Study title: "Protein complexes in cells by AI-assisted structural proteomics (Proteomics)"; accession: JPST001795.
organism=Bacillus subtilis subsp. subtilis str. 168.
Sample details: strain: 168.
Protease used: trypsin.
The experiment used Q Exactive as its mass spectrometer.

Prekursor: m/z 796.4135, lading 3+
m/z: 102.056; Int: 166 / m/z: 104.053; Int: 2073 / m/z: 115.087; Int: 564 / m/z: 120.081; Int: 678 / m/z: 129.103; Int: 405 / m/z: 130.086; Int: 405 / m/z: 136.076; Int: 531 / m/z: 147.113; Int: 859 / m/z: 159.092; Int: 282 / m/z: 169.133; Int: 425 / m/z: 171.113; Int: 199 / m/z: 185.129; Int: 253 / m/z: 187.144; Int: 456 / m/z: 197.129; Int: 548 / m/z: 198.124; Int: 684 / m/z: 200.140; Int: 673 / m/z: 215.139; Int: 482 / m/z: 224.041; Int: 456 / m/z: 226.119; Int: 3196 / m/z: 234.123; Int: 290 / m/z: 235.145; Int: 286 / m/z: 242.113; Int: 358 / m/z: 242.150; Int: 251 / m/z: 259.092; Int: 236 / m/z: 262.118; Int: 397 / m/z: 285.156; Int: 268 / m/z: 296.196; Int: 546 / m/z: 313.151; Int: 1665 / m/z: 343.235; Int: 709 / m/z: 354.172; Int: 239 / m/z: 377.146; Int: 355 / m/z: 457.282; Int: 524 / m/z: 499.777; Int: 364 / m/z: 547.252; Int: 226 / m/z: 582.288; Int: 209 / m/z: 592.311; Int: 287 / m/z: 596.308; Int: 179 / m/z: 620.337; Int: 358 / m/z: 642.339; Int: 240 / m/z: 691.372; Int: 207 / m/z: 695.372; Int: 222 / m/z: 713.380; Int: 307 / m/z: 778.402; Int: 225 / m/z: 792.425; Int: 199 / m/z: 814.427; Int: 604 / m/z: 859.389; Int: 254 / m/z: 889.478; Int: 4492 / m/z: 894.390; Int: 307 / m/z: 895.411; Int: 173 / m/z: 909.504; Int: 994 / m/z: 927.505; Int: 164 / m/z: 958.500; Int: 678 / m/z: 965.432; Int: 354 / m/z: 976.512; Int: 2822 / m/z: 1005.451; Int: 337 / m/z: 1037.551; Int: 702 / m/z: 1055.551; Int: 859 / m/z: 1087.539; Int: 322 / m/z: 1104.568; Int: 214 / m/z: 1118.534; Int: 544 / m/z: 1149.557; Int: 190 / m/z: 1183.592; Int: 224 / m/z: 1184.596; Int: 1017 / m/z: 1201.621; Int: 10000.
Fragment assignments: [(147.113, "y1"), (343.235, "y3"), (457.282, "y4"), (620.337, "y5"), (691.372, "y6"), (792.425, "y7"), (889.478, "y8"), (976.512, "y9"), (1104.568, "y10"), (1201.621, "y11"), (215.139, "b2"), (642.339, "b6"), (713.380, "b7"), (814.427, "b8"), (927.505, "b9"), (129.103, "y1-H2O"), (130.086, "y1-NH3"), (958.500, "y9-H2O"), (1087.539, "y10-NH3"), (1183.592, "y11-H2O"), (1184.596, "y11-NH3"), (592.311, "y11-H2O++"), (778.402, "y15-H2O++"), (197.129, "b2-H2O"), (296.196, "b3-H2O"), (695.372, "b7-H2O"), (909.504, "b9-H2O"), (1037.551, "b11-H2O"), (187.144, "a2"), (185.129, "int LA"), (198.124, "int PQ-CO"), (226.119, "int PQ"), (242.150, "int LAG"), (313.151, "int PQS"), (547.252, "int PTAYN"), (582.288, "int PQSPTA"), (102.056, "imm E"), (104.053, "imm M"), (136.076, "imm Y")]
Interpretation: LTVEQAATLAGMPQSPTAYNPVK (secure, 99%)
Mods: none
Molecular formula: C105H171N27O34S
Precursor mass error: -0.7 ppm
Matched intensity: 81%
Bond coverage: 15 of 22
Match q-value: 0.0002
Source protein: Penicillin-binding protein 1A/1B (ponA, P39793)
Residues: 221-243
Order not shown by the fragments: L1-T2, V3-A6, A10-M12, P21-V22